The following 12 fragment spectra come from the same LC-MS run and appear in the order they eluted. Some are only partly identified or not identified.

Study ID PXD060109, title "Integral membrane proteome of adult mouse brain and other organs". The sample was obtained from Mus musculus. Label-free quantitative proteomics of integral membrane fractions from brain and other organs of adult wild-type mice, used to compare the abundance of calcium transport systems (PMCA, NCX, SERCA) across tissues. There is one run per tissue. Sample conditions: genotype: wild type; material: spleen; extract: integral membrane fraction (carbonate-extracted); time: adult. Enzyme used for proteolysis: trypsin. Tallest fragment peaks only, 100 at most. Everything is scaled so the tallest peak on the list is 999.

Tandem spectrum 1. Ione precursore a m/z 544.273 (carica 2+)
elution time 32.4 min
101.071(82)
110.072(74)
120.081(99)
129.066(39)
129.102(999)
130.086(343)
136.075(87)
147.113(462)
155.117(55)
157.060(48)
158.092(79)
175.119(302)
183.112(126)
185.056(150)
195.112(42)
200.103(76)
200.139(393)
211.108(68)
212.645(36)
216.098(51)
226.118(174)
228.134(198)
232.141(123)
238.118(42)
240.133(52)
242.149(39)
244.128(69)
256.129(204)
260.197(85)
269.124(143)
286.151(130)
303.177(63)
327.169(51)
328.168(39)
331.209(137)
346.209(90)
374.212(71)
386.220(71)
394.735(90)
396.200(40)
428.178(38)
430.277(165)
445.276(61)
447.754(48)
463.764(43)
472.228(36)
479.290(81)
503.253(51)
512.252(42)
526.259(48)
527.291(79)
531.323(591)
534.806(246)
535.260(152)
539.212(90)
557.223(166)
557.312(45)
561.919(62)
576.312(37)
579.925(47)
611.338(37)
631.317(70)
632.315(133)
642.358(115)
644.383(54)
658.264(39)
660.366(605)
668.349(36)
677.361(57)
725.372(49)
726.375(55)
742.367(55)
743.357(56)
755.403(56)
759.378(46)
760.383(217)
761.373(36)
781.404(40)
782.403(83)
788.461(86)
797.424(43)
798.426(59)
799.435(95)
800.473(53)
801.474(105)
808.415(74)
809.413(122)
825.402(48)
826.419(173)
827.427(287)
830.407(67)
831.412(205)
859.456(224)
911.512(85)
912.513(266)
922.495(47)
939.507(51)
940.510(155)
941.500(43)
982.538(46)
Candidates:
#1 SN(-nh3)DKETVVGR (prob. 75%)
Annotation: {"a2": 157.060, "y1-NH3": 158.092, "y1": 175.119, "b2": 185.056, "y2": 232.141, "y3": 331.209, "y7-NH3²⁺": 386.220, "y7²⁺": 394.735, "b4": 428.178, "y4": 430.277, "y5": 531.323, "precursor-H2O²⁺": 535.260, "b5-H2O": 539.212, "b5": 557.223, "y6-H2O": 642.358, "b6": 658.264, "y6": 660.366, "y7": 788.461}

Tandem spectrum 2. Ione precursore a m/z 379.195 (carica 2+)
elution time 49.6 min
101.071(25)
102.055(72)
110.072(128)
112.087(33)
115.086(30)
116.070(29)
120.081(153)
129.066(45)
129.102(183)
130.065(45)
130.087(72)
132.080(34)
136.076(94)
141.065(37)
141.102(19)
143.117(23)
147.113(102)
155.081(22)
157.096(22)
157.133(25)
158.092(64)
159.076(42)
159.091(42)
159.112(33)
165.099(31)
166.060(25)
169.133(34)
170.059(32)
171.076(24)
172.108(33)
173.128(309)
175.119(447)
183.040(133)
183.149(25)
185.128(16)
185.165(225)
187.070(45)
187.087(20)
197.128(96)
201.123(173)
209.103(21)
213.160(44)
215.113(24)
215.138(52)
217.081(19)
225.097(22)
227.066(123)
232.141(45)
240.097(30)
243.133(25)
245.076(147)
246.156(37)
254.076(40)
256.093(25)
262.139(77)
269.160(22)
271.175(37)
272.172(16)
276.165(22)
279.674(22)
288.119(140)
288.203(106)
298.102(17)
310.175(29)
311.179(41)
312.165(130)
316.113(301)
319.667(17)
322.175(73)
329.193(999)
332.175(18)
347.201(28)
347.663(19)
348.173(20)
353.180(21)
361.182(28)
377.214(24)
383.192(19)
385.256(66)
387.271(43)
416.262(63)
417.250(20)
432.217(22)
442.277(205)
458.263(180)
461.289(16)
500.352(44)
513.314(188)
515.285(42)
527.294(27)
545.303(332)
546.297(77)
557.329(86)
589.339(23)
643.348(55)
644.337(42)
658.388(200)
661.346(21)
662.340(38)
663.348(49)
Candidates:
#1 (fo)-TDAIPGR (prob. 85%)
Chemical formula: C31H52N10O12; Calculated monoisotopic mass: 756.3766 Da; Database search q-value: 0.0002; Residues the ladder does not order: T1-D2
Annotation: {"a1": 102.055, "imm. R-NH3": 112.087, "y1-NH3": 158.092, "y1": 175.119, "y2-NH3": 215.113, "a2": 217.081, "b2-H2O": 227.066, "y2": 232.141, "b2": 245.076, "a3": 288.119, "b3-H2O": 298.102, "y3-H2O": 311.179, "y3-NH3": 312.165, "b3": 316.113, "y3": 329.193, "y4": 442.277, "y5": 513.314}

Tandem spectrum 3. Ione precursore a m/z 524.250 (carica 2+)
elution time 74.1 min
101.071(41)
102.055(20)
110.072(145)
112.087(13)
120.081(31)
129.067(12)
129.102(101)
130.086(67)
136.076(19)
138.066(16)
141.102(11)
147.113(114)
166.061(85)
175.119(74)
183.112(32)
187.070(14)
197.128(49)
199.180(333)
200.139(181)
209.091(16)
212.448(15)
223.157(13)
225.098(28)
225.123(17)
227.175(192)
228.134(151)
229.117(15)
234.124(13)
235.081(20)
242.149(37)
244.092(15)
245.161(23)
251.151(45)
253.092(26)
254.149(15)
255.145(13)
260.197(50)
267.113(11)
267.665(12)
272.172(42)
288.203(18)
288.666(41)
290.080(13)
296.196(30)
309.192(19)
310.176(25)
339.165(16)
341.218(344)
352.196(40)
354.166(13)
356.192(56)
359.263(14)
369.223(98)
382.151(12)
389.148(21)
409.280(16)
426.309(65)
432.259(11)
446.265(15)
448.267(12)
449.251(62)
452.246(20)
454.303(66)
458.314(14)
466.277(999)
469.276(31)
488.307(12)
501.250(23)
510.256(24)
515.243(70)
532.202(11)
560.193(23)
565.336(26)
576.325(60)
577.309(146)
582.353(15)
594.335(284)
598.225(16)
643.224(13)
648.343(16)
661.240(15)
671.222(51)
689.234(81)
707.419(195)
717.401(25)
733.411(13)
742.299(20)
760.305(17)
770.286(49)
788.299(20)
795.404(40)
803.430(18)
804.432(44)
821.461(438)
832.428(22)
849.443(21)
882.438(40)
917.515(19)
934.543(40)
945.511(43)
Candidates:
#1 (fo)-HSFC(cam)EVLK (prob. 75%)
Annotation: {"imm. E": 102.055, "imm. H": 110.072, "imm. F": 120.081, "y1-H2O": 129.102, "y1-NH3": 130.086, "a1": 138.066, "y1": 147.113, "b1": 166.061, "a2": 225.098, "b2-H2O": 235.081, "b2": 253.092, "y2": 260.197, "y3": 359.263, "b3-H2O": 382.151, "y4": 488.307, "precursor-H2O²⁺": 515.243, "b4": 560.193, "y5": 648.343, "a5": 661.240, "b5-H2O": 671.222, "b5": 689.234, "a6": 760.305, "b6-H2O": 770.286, "b6": 788.299, "y6": 795.404, "y7": 882.438}

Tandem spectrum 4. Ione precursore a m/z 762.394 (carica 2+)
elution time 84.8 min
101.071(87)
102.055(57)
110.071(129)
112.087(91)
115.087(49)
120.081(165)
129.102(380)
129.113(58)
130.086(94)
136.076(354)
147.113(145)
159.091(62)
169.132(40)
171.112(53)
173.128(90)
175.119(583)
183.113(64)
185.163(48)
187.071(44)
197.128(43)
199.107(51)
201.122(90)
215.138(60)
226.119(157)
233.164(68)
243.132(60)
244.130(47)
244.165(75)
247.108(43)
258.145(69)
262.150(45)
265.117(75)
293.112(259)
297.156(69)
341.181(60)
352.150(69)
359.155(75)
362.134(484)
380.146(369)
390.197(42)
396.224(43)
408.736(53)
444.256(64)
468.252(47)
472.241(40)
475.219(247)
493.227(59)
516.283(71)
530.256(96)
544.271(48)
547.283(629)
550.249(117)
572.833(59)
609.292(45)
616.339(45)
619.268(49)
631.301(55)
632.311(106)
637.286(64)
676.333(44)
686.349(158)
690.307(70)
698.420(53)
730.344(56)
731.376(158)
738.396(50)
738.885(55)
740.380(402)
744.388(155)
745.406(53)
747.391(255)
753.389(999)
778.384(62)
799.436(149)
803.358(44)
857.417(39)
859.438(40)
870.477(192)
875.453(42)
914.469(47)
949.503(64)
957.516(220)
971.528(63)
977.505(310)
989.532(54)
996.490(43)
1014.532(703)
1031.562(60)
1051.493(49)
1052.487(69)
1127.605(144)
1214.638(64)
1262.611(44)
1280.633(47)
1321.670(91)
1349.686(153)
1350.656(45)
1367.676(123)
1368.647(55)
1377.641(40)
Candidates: no reliable match

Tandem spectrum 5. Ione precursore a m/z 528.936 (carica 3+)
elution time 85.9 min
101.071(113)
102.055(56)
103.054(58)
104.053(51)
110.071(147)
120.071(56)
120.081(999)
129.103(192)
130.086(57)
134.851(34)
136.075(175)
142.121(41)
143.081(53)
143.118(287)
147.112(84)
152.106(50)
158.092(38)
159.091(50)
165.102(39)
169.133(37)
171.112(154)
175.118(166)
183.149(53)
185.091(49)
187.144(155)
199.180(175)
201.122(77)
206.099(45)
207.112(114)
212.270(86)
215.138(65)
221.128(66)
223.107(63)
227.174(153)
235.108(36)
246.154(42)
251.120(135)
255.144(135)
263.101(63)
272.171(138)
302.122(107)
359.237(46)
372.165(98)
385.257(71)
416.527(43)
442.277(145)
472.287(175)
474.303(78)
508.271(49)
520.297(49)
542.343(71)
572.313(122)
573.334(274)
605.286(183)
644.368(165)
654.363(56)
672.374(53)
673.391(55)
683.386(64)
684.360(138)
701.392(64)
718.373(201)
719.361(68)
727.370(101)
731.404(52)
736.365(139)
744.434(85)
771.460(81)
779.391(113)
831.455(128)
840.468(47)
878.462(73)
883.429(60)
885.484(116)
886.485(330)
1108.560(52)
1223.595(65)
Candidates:
#1 LTFDTT(fo)FSPNTGKK (prob. 40%)
#2 LTFDT(fo)TFSPNTGKK (prob. 35%)
The fragments leave the site open.
Annotation for the leading candidate: {"imm. F": 120.081, "y1-H2O": 129.103, "y1-NH3": 130.086, "y1": 147.112, "a2": 187.144, "b2": 215.138, "y6": 644.368, "y7": 731.404, "y13²⁺": 736.365, "y8": 878.462, "y10": 1108.560, "y11": 1223.595}

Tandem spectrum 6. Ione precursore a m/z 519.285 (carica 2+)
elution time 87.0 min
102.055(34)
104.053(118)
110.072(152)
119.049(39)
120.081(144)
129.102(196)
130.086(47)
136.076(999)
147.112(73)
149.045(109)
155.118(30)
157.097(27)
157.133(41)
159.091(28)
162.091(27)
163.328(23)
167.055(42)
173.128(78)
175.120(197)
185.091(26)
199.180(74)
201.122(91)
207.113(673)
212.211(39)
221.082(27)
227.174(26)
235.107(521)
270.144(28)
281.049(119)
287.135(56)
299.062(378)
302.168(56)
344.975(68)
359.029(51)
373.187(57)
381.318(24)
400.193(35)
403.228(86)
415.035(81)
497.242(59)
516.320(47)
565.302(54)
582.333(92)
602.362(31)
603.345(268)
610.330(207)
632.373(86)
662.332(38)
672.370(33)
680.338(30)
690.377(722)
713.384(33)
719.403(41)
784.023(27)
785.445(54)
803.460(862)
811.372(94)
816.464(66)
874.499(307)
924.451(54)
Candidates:
#1 YALSSLVER (prob. 99%)
Chemical formula: C46H76N12O15; Calculated monoisotopic mass: 1036.5553 Da; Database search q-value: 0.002; Source protein: Ammonium transporter Rh type A (Rhag, Q9QUT0); Residues the ladder does not order: S5-L6, V7-E8
Annotation: {"imm. E": 102.055, "imm. Y": 136.076, "int(LS-CO)": 173.128, "y1": 175.120, "int(LS)": 201.122, "a2": 207.113, "b2": 235.107, "y2-NH3": 287.135, "y3": 403.228, "y5": 603.345, "y6-H2O": 672.370, "y6": 690.377, "y7-H2O": 785.445, "y7": 803.460, "y8": 874.499}

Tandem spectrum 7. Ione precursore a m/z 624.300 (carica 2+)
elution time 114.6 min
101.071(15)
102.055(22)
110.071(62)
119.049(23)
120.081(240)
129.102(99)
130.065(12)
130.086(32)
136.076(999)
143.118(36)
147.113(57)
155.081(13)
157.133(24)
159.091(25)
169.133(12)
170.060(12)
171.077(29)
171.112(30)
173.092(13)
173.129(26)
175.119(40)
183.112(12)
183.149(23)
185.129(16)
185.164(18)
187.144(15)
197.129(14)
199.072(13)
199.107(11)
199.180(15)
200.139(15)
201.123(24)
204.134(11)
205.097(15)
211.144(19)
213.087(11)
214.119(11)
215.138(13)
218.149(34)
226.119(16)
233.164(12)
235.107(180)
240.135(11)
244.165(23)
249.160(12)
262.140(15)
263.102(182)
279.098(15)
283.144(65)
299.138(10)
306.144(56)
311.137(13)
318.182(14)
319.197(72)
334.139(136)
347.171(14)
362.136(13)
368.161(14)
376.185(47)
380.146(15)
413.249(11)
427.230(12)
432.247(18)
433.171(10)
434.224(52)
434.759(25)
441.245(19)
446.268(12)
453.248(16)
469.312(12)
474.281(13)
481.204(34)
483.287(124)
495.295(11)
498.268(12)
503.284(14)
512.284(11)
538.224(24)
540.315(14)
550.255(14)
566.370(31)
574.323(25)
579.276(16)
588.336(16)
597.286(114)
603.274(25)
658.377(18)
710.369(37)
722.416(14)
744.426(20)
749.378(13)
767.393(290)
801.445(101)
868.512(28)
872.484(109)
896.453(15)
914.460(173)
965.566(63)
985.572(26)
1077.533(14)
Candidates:
#1 (fo)-AAYFGIYDTAK (prob. 90%)
Chemical formula: C59H82N12O18; Calculated monoisotopic mass: 1246.5870 Da; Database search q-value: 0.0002; Source protein: ADP/ATP translocase 2 (Slc25a5, P51881); Residues the ladder does not order: A1-A2
Annotation: {"imm. F": 120.081, "y1-H2O": 129.102, "y1-NH3": 130.086, "imm. Y": 136.076, "int(GI-CO)": 143.118, "y1": 147.113, "int(TA-H2O)": 155.081, "b2": 171.077, "int(GI)": 171.112, "int(TA)": 173.092, "y2-H2O": 200.139, "y2-NH3": 201.123, "int(FG)": 205.097, "y2": 218.149, "int(AY)": 235.107, "int(YD)": 279.098, "int(YF-CO)": 283.144, "a3": 306.144, "int(YF)": 311.137, "int(FGI)": 318.182, "y3": 319.197, "b3": 334.139, "y6-NH3²⁺": 347.171, "int(YDT-H2O)": 362.136, "int(YFG)": 368.161, "int(YDT)": 380.146, "y4": 434.224, "b4": 481.204, "b5": 538.224, "y5-H2O": 579.276, "y5": 597.286, "y6": 710.369, "y7-H2O": 749.378, "y7": 767.393, "y8-H2O": 896.453, "y8": 914.460}

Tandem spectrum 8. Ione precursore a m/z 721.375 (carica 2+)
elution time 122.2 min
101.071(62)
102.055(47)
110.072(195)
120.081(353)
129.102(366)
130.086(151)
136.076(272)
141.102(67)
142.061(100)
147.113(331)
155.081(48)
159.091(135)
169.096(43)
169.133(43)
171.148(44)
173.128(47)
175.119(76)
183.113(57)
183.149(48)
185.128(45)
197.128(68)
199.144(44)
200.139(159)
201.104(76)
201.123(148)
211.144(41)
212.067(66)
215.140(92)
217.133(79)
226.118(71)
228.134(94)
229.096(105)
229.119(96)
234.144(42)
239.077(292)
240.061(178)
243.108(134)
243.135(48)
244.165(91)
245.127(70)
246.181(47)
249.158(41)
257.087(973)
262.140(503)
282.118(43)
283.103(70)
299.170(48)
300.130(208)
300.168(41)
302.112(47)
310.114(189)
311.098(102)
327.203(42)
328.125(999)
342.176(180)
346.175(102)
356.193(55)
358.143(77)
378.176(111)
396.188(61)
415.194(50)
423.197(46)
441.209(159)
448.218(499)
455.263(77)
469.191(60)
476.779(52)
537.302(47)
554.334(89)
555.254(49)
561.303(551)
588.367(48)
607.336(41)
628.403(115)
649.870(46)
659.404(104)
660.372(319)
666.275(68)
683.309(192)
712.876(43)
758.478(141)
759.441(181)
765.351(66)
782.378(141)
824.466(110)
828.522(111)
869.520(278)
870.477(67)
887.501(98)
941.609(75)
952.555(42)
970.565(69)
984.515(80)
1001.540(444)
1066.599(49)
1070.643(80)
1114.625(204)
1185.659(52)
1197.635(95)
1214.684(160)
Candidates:
#1 (fo)-NNALNQVVLWDK (prob. 60%)
Annotation: {"imm. Q": 101.071, "y1-H2O": 129.102, "y1-NH3": 130.086, "y1": 147.113, "imm. W": 159.091, "int(VV-CO)": 171.148, "int(AL)": 185.128, "int(VV)": 199.144, "int(LN-CO)": 200.139, "int(LN)": 228.134, "a2": 229.096, "b2-H2O": 239.077, "b2-NH3": 240.061, "int(NQ)": 243.108, "b2": 257.087, "y2": 262.140, "int(NAL)": 299.170, "a3": 300.130, "int(WD)": 302.112, "b3-H2O": 310.114, "b3-NH3": 311.098, "int(QVV)": 327.203, "b3": 328.125, "int(NQV)": 342.176, "int(LNQ)": 356.193, "int(LWD)": 415.194, "b4-H2O": 423.197, "b4": 441.209, "y3": 448.218, "int(LNQV)": 455.263, "b5": 555.254, "y4": 561.303, "y5": 660.372, "b6": 683.309, "y6": 759.441, "b7-NH3": 765.351, "b7": 782.378, "y7-NH3": 870.477, "y7": 887.501, "y8-NH3": 984.515, "y8": 1001.540, "y9": 1114.625, "y10": 1185.659}

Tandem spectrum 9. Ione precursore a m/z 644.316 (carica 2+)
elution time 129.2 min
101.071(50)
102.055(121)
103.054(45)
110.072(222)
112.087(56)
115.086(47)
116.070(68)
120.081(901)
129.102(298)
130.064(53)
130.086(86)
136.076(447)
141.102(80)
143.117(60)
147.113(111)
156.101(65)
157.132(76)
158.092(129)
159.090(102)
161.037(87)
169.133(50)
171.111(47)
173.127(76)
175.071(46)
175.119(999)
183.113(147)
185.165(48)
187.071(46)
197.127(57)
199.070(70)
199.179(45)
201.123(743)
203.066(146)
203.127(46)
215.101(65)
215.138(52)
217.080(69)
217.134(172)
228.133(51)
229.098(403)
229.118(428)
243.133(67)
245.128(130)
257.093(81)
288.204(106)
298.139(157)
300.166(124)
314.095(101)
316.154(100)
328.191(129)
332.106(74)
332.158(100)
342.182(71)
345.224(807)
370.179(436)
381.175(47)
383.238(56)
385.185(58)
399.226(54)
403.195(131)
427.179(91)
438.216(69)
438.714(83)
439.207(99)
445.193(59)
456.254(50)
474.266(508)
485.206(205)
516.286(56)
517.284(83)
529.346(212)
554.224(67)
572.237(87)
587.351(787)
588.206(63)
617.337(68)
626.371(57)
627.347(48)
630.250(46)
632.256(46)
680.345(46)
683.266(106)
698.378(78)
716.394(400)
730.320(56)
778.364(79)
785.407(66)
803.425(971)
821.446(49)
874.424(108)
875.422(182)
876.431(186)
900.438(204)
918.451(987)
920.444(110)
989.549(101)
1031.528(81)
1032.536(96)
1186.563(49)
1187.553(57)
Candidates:
#1 C(pyrocam)ILDSELEGIR (prob. 75%)
Annotation: {"imm. E": 102.055, "imm. R-NH3": 112.087, "int(GI-CO)": 143.117, "y1-NH3": 158.092, "int(GI)": 171.111, "int(DS-CO)": 175.071, "y1": 175.119, "int(EG)": 187.071, "int(SE-H2O)": 199.070, "int(LD-CO)": 201.123, "int(DS)": 203.066, "int(EL-CO)": 215.138, "int(SE)": 217.080, "a2": 229.098, "int(LD)": 229.118, "int(EL)": 243.133, "b2": 257.093, "y2": 288.204, "int(DSE-H2O)": 314.095, "int(DSE)": 332.106, "a3": 342.182, "y3": 345.224, "b3": 370.179, "int(LDSE)": 445.193, "y4-H2O": 456.254, "y4": 474.266, "b4": 485.206, "b5-H2O": 554.224, "b5": 572.237, "y5": 587.351, "b6-H2O": 683.266, "y6-H2O": 698.378, "y6": 716.394, "y7-H2O": 785.407, "y7": 803.425, "y8-H2O": 900.438, "y8": 918.451, "y9": 1031.528, "y9 M+1": 1032.536}

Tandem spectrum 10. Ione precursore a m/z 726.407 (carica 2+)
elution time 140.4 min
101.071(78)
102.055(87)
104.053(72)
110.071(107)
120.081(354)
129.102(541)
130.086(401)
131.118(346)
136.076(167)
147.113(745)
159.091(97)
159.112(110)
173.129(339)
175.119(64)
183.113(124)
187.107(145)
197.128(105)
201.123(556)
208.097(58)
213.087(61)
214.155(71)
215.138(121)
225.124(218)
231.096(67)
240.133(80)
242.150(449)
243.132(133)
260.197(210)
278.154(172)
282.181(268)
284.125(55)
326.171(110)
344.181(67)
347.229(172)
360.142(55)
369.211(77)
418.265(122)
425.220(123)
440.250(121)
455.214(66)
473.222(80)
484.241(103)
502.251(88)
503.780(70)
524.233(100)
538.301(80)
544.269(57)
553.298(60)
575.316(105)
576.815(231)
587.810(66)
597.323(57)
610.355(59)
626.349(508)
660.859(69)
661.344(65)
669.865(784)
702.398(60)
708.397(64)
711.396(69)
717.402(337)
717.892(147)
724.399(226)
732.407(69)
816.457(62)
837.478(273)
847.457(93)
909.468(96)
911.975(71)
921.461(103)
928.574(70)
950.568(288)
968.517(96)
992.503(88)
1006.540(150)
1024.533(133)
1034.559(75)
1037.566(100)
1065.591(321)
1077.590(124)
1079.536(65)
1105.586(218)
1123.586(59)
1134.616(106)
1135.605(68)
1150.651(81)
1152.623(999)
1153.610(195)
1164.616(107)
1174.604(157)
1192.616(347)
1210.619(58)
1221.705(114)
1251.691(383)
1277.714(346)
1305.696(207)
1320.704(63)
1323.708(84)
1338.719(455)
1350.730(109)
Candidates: no reliable match

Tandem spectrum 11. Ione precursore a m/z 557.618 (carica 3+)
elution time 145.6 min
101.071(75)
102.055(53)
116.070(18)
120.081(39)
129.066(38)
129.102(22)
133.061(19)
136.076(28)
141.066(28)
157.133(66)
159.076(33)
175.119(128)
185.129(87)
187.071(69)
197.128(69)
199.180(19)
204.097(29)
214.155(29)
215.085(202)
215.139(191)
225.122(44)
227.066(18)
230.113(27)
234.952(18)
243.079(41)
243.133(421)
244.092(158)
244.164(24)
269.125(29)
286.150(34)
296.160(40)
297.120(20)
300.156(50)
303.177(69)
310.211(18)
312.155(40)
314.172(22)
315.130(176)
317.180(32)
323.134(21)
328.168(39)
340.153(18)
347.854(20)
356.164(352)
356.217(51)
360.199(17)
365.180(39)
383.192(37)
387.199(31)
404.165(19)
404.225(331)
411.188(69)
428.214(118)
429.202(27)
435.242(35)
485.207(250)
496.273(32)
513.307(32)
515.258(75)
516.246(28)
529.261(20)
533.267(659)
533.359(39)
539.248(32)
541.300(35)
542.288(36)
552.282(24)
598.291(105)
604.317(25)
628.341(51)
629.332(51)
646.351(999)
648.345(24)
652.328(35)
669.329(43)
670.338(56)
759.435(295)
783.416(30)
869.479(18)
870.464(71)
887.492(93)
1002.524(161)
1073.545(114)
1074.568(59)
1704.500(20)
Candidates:
#1 C(pyrocam)VLELADQILETQR (prob. 75%)
Annotation: {"imm. Q": 101.071, "imm. E": 102.055, "int(LA-CO)": 157.133, "int(AD-CO)": 159.076, "y1": 175.119, "int(LA)": 185.129, "int(AD)": 187.071, "a2": 215.085, "int(LE-CO)": 215.139, "int(LE-H2O)": 225.122, "int(TQ)": 230.113, "b2": 243.079, "int(LE)": 243.133, "int(DQ)": 244.092, "y2-NH3": 286.150, "int(ELA-H2O)": 296.160, "int(LAD)": 300.156, "y2": 303.177, "int(ELA)": 314.172, "int(ADQ)": 315.130, "a3": 328.168, "b3": 356.164, "int(LEL)": 356.217, "y3-NH3": 387.199, "y3": 404.225, "int(LADQ)": 428.214, "y7-H2O²⁺": 435.242, "b4": 485.207, "y4-H2O": 515.258, "y4-NH3": 516.246, "y4": 533.267, "b5": 598.291, "y5-H2O": 628.341, "y5": 646.351, "b6": 669.329, "y6": 759.435, "y7-H2O": 869.479, "y7-NH3": 870.464, "y7": 887.492, "y8": 1002.524}

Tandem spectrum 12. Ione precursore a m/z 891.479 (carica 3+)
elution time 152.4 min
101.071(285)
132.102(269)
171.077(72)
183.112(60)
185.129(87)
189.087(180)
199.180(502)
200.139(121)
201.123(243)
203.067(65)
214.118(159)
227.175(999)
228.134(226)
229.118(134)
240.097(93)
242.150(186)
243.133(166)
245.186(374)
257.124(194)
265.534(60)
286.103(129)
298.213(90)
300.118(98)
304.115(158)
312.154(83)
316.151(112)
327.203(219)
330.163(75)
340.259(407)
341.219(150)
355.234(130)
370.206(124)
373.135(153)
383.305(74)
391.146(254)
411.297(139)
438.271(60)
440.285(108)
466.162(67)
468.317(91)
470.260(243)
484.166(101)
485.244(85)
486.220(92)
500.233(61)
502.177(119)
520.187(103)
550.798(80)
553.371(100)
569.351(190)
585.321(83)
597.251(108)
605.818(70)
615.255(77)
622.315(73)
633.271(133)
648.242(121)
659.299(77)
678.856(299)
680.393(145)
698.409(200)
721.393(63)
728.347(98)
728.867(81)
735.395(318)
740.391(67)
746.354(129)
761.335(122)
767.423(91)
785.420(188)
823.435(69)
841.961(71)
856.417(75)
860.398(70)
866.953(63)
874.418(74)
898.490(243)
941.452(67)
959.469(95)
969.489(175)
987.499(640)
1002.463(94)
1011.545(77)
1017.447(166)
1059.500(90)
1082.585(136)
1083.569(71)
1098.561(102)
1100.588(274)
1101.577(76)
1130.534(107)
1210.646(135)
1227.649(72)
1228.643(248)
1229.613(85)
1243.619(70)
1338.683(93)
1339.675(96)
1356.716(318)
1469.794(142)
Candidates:
#1 LLIAGTESSDLQQIVNILESTSDLL (prob. 99%)
Chemical formula: C116H198N28O43; Calculated monoisotopic mass: 2671.4168 Da; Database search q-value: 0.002; Source protein: Amino acid transporter heavy chain SLC3A2 (Slc3a2, P10852); Residues the ladder does not order: T6-E7, S8-D10, V15-D23
Annotation: {"imm. Q": 101.071, "y1": 132.102, "a2": 199.180, "b2": 227.175, "int(IAG)": 242.150, "y2": 245.186, "int(ESS-H2O)": 286.103, "int(LIA)": 298.213, "int(ESS)": 304.115, "int(LES-H2O)": 312.154, "int(SDL)": 316.151, "int(IVN)": 327.203, "int(LES)": 330.163, "b3": 340.259, "int(QIV)": 341.219, "int(LIAG)": 355.234, "int(LQQ)": 370.206, "a4": 383.305, "int(STSD)": 391.146, "b4": 411.297, "int(IVNI)": 440.285, "b5": 468.317, "int(NILE)": 470.260, "b7-H2O": 680.393, "b7": 698.409, "y7-H2O": 746.354, "b8-H2O": 767.423, "b10-H2O": 969.489, "b10": 987.499, "b11-H2O": 1082.585, "b11": 1100.588, "b12-H2O": 1210.646, "b12": 1228.643, "b13-H2O": 1338.683, "b13-NH3": 1339.675, "b13": 1356.716, "b14": 1469.794}